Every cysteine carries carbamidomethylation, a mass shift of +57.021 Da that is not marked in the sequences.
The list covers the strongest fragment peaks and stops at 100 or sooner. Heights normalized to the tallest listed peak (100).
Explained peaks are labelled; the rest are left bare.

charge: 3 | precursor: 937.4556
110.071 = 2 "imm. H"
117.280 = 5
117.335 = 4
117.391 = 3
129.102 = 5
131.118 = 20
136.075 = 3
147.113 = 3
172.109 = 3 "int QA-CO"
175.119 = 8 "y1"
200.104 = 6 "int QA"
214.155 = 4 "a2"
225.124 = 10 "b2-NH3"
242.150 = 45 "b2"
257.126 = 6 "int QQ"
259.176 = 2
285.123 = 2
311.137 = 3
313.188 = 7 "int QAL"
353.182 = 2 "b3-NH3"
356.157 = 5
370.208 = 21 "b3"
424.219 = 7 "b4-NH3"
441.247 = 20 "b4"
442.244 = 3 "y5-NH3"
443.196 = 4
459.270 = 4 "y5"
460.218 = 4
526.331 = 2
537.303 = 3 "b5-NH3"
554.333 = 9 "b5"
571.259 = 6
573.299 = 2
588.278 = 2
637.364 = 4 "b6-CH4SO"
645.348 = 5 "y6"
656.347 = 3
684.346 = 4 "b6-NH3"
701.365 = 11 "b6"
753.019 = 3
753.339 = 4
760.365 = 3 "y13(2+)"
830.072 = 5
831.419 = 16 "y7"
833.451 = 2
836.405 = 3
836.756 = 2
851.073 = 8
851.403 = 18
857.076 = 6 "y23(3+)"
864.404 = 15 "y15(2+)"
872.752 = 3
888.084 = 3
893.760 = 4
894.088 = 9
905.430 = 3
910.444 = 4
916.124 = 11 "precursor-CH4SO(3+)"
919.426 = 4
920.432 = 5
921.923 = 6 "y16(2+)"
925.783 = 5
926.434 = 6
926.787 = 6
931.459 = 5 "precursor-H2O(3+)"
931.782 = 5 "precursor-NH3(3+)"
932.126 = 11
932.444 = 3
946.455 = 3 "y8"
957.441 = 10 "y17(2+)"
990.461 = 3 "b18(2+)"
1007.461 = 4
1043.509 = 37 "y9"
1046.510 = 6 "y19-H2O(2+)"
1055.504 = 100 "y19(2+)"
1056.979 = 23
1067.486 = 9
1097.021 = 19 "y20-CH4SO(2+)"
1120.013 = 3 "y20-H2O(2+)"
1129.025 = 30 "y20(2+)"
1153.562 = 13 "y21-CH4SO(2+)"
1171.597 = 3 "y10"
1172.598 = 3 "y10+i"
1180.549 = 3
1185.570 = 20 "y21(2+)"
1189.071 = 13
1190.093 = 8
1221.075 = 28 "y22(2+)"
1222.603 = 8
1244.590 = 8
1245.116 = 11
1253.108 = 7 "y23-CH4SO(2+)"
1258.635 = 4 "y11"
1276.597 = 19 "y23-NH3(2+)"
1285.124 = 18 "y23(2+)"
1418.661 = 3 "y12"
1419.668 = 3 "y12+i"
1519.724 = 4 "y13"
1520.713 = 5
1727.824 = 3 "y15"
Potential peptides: {"LQQALM[Oxidation]PVADHATCSKPDWWGGAVR": 0.99}
Backbone bonds with an ion: 18 of 24
Source protein: Elastase 3 like (ela3l, A0A8D3A538)

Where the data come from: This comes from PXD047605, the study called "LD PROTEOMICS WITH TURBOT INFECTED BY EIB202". Species: Scophthalmus maximus. The sample: material: liver lipid droplets; time: 48 hours post-injection; treatment: PBS injection (control). Protein cleavage by trypsin. Mass spectrometer: Q Exactive HF. Fragmentation method: HCD.